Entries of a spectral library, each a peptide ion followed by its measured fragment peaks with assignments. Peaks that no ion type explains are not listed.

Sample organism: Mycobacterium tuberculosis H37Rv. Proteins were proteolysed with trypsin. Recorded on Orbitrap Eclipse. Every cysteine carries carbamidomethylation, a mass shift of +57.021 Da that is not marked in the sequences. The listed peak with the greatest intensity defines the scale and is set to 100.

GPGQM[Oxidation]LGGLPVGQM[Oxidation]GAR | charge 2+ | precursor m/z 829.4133
127.086 12 a(2)
175.119 38 y(1)
229.129 19 y(2)-17
283.141 11 int(PGQ)
340.162 21 b(4)
423.201 12 b(5)-64
571.295 17 y(6)-64
583.256 9 b(6)-17
600.281 9 b(6)
635.297 20 y(6)
797.414 12 precursor-64^2
797.915 20 precursor-64^2 M+1
827.409 9 b(9)
831.416 100 y(8)
937.522 21 y(10)-64
944.501 8 y(9)
994.546 67 y(11)-64
1001.520 18 y(10)
1058.539 49 y(11)
1107.627 39 y(12)-64
1171.621 26 y(12)
1254.656 20 y(13)-64
Match probability: 99%

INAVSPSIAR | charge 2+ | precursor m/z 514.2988
158.092 13 y(1)-17
175.119 37 y(1)
211.107 12 b(2)-17
228.134 42 b(2)
285.155 10 int(NAV)
299.171 37 b(3)
369.212 9 int(PSIA)
543.326 41 y(5)
630.358 100 y(6)
729.426 50 y(7)
800.464 73 y(8)
Match probability: 99%